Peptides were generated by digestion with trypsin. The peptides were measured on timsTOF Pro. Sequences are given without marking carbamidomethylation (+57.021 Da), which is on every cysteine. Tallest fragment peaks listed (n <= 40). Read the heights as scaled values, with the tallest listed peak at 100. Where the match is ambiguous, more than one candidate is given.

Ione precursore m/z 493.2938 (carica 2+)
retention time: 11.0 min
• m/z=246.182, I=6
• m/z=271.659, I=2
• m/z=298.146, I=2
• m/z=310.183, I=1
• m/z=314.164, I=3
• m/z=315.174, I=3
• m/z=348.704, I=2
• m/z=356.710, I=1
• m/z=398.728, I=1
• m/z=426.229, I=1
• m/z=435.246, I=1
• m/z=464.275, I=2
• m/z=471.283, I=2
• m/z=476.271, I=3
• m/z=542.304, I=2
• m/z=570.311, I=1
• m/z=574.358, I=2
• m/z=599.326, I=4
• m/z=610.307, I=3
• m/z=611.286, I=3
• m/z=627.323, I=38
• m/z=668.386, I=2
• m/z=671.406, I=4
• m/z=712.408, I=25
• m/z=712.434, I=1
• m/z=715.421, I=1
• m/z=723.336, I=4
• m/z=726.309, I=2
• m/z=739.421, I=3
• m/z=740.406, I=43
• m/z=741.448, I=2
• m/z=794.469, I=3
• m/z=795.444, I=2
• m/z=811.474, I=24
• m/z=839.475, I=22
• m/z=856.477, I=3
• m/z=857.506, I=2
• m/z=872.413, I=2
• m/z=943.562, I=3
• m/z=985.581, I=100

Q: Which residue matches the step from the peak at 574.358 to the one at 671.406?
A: A residue mass of 97.053, that of proline (P), matches the observed gap of 97.048.

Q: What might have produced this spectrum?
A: TGRPSAGIVK
Estimated confidence: 0.99

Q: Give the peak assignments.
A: y(2) = 246.182 | y(6) = 574.358 | y(7) = 671.406 | b(3) = 315.174 | b(7) = 627.323 | b(7)^2 = 314.164 | b(8) = 740.406 | b(9) = 839.475 | a(7) = 599.326 | a(8) = 712.408 | a(9) = 811.474 | parent = 985.581

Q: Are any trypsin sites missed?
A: Missed sites: 0.

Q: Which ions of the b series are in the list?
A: b3, b7, b8 and b9.

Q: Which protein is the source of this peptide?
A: Lipoprotein (BruAb1_1786, Q57B81), residues 119 to 128.